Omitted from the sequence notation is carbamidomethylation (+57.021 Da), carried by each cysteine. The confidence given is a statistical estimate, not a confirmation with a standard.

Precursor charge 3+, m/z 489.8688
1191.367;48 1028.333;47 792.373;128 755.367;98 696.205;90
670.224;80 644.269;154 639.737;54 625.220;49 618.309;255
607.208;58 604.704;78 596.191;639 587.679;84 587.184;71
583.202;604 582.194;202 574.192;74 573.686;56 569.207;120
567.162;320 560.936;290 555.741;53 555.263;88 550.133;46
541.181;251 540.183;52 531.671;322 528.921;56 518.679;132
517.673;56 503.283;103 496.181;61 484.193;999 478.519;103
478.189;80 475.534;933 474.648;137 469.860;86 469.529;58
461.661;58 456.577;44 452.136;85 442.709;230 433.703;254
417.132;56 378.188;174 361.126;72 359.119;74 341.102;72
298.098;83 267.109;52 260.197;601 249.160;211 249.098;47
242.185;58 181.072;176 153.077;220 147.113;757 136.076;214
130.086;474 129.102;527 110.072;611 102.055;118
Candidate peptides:
1) (+43.01)-HCQDEHDNEIK (secure)
PTMs: carbamylation on the N-terminus; Formula: C57H86N20O24S; Share of listed intensity explained: 64%; Bonds covered: 9 of 10; Protein's organism: Homo sapiens; Order not fixed by the main ion series: Q3-D4
Assigned peaks: [(102.055, "immonium E"), (110.072, "immonium H"), (129.102, "y1-H2O"), (130.086, "y1-NH3"), (147.113, "y1"), (153.077, "a1"), (181.072, "b1"), (242.185, "y2-H2O"), (249.098, "EH-H2O internal"), (260.197, "y2"), (267.109, "EH internal"), (341.102, "b2"), (359.119, "DNE internal"), (378.188, "y6++"), (417.132, "b6-NH3++"), (433.703, "y7-H2O++"), (442.709, "y7++"), (452.136, "b3-NH3"), (474.648, "b7-NH3++"), (484.193, "prec-NH3+++"), (496.181, "EHDN internal"), (503.283, "y4"), (531.671, "b8-NH3++"), (540.183, "b8++"), (555.741, "y9-NH3++"), (567.162, "b4-NH3"), (596.191, "b9-NH3++"), (604.704, "b9++"), (618.309, "y5"), (644.269, "y10++"), (696.205, "b5-NH3"), (755.367, "y6"), (1191.367, "b9-NH3")]

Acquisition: The biological material was derived from Homo sapiens. The sample: strain: U2OS; treatment: hydroxyurea; time: 2 h; extract: His10-SUMO-2 conjugate purification (denaturing). Proteins were cut into peptides with trypsin. Fragmentation technique: HCD.